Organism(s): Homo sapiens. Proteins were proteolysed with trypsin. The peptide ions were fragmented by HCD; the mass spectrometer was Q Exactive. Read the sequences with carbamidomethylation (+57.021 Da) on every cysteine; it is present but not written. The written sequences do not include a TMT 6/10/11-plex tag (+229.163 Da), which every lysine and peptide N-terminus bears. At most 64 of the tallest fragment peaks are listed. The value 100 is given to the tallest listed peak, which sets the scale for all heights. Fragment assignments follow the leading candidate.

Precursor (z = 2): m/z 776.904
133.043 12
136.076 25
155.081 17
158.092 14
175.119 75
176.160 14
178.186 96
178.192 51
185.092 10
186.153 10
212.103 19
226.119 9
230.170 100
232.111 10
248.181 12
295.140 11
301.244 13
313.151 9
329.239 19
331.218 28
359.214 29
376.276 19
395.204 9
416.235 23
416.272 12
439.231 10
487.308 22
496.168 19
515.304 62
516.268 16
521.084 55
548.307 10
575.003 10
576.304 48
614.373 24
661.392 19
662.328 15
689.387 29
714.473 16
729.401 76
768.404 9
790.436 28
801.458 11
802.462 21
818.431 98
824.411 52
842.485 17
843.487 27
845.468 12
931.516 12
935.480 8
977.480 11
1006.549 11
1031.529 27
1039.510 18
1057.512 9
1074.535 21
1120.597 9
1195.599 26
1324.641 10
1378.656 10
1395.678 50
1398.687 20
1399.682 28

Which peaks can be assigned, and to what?
175.12 = y1 +R | 824.41 = y6 | 359.21 = b1 +E | 416.24 = b2 +G | 515.30 = b3 +V | 614.37 = b4 +V | 729.40 = b5 +D | 842.49 = b6 +I | 158.09 = y1-17 | 331.22 = a1 | 487.31 = a3 | 133.04 = C(cam) immonium | 136.08 = Y immonium | 230.17 = cleaved tag

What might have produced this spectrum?
EGVVDIYNCVR - 0.99

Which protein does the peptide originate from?
Receptor-type tyrosine-protein phosphatase mu (PTPRM, P28827), residues 1118 to 1128.

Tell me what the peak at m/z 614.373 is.
The annotation at m/z 614.373 is b4, which stands for the first 4 residues (EGVV), charge 1+.